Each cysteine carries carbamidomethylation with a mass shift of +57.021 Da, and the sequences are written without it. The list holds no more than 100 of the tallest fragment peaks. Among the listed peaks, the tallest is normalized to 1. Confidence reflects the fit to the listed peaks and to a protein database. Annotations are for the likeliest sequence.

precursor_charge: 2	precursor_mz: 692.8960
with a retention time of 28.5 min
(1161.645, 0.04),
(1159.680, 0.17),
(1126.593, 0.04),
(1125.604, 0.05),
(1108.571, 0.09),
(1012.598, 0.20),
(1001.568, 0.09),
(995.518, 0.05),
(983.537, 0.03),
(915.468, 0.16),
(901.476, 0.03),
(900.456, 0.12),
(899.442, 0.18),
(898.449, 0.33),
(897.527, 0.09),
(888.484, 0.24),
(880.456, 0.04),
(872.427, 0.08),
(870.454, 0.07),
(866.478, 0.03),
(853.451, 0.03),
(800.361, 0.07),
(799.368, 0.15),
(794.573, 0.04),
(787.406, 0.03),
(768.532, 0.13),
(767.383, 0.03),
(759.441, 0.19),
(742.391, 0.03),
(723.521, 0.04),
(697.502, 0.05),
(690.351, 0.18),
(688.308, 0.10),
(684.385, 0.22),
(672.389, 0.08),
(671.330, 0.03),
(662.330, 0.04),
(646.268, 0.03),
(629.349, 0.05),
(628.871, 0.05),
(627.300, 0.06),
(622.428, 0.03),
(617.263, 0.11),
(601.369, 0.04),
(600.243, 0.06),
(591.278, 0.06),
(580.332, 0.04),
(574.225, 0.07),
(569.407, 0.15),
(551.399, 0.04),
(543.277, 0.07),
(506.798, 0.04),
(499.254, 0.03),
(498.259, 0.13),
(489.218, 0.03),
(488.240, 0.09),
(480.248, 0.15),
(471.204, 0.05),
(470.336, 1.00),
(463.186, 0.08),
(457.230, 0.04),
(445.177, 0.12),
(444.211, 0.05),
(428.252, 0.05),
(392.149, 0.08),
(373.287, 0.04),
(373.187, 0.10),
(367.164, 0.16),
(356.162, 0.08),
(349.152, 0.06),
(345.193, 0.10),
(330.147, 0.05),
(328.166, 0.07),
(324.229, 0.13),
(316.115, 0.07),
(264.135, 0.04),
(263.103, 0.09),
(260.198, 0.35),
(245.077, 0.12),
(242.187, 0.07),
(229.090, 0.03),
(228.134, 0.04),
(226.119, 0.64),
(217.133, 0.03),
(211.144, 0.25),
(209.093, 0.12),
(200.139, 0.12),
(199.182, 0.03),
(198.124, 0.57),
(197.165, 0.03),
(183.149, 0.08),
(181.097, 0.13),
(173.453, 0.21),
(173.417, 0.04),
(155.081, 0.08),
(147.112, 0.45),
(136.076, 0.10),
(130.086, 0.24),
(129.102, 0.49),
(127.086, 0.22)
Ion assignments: 147.112 y1 +K, 260.198 y2 +I, 373.287 y3 +L, 470.336 y4 +P, 569.407 y5 +V, 697.502 y6 +K, 768.532 y7 +A, 1012.598 y9 +DE, 506.798 y9²⁺, 1159.680 y10 +F, 580.332 y10²⁺, 155.081 b1 +(+26)-Q, 226.119 b2 +A, 373.187 b3 +F, 617.263 b5 +DE, 915.468 b8 +AKV, 1125.604 b10 +PL, 129.102 y1-H2O, 130.086 y1-NH3, 242.187 y2-H2O, 209.093 b2-NH3, 356.162 b3-NH3, 799.368 b7-NH3, 1108.571 b10-NH3, 127.086 a1, 198.124 a2, 345.193 a3, 684.385 prec-NH3²⁺, 183.149 internal PL-CO, 200.139 internal AK, 211.144 internal PL, 245.077 internal DE, 263.103 internal FD, 316.115 internal DEA, 324.229 internal PLI, 392.149 internal FDE, 428.252 internal EAKV, 444.211 internal DEAK, 463.186 internal AFDE
Matches:
  (+26)-QAFDEAKVPLIK (0.85)
Mods: an acetaldehyde adduct on the N-terminus
Mass error: +0.9 ppm
Matched intensity: 61%
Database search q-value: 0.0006
Source protein: 2-hydroxyglutaryl-CoA dehydratase D-component (hgdB, D5RC19)
Organism: Fusobacterium nucleatum
Residues the ladder does not order: D4-E5

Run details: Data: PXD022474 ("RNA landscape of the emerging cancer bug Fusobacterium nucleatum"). Species: Fusobacterium nucleatum subsp. nucleatum ATCC 23726. Sample conditions: strain: ATCC 23726. Digestion of the proteins employed trypsin. The spectra come from Orbitrap Fusion, and fragmentation was by HCD.